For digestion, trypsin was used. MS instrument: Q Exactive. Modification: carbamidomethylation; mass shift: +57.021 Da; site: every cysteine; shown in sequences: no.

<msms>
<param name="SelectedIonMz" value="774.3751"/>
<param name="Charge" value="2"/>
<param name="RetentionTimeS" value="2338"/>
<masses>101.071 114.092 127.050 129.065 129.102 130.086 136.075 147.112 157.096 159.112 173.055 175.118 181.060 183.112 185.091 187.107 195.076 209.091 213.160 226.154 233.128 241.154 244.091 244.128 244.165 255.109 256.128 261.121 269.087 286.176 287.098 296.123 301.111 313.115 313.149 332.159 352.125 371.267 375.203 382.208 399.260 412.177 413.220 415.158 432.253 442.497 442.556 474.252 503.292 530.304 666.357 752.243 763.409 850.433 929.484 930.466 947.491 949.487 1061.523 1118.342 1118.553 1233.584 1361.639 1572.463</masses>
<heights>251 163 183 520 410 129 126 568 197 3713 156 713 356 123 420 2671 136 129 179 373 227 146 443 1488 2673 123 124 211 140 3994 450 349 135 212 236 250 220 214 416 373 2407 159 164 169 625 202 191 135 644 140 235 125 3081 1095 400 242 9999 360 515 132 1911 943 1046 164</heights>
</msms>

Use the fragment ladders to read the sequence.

Precursor neutral mass is 1546.736 Da (m/z 774.3751, charge state 2+).

Stepping through the y ions from the C-terminus, beginning from water plus a proton (19.018):
y1 175.118: +156.100 = R
y 432.253: +257.135 = a gap that may be A + W, or E + K, or R + T (this step gives no order)
y 503.292: +71.039 = A
y 666.357: +163.065 = Y
y 763.409: +97.052 = P
y 850.433: +87.024 = S
y 947.491: +97.058 = P
y 1061.523: +114.032 = N
y 1118.553: +57.030 = G
y 1233.584: +115.031 = D
y 1361.639: +128.055 = a gap that may be Q, or A + G (this step gives no order)
Gap between the last y ion and the whole peptide (MH+): 186.10 = a gap that may be S + V (this step gives no order)

b series, N-terminal end first, starting from the mass of a proton (1.007):
b2 187.107: +186.100 = a gap that may be S + V (this step gives no order)
b3 244.128: +57.021 = G

b 244.128 plus y 1233.584 differs from the neutral mass plus two protons by 71.04 = A

Sequence with mass gaps: (186.100 Da)GADGNPSPYA(257.135 Da)R.

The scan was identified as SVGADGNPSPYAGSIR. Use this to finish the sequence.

The gap of 186.100 is SV, calculated 186.100.
The gap of 257.135 is GSI, calculated 257.138.
Peptide mass: 1546.738 Da (calculated).

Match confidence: 99%
Ions assigned: int(GA-CO) 101.071; int(GA) 129.065; int(VG-CO) 129.102; imm Y 136.075; int(VG) 157.096; a2 159.112; int(DG) 173.055; y1 175.118; int(PS) 185.091; b2 187.107; int(PY-CO) 233.128; int(GAD) 244.091; b3 244.128; int(PY) 261.121; int(DGN) 287.098; int(GADG) 301.111; int(PYA) 332.159; b5-H2O 412.177; y4 432.253; y9++ 474.252; y5 503.292; y6 666.357; y7 763.409; y8 850.433; y9-H2O 929.484; y9-NH3 930.466; y9 947.491; y10 1061.523; y11 1118.553; y12 1233.584; y14 1361.639